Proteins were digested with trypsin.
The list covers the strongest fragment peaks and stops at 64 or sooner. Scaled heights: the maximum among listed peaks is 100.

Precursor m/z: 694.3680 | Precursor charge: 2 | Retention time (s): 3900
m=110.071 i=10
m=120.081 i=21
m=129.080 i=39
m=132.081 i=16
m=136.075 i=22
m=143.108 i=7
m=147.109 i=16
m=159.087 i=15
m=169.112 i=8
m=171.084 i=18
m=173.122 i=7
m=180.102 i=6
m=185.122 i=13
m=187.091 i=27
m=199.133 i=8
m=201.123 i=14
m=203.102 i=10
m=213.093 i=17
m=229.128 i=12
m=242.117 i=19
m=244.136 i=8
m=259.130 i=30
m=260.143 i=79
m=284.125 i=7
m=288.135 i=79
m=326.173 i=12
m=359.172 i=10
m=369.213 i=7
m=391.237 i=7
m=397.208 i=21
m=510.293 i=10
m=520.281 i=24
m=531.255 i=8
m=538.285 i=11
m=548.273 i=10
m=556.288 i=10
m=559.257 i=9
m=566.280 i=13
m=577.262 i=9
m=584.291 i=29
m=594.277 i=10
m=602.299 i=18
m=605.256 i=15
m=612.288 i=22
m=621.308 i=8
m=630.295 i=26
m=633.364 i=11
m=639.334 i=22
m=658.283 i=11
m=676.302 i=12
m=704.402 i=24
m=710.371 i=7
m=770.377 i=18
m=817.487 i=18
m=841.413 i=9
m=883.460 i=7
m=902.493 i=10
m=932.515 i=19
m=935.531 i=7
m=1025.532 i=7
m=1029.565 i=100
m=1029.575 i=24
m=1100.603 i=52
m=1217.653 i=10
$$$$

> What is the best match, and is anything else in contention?
* TWAPDIAIEMLK (secure, 99%)

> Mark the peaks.
284.13 [APD internal], 288.14 [b2], 326.17 [PDI internal], 359.17 [b3], 391.24 [y3], 397.21 [APDI internal], 510.29 [PDIAI internal], 520.28 [y4], 633.36 [y5], 639.33 [PDIAIE internal], 704.40 [y6], 817.49 [y7], 932.52 [y8], 1029.57 [y9], 1100.60 [y10]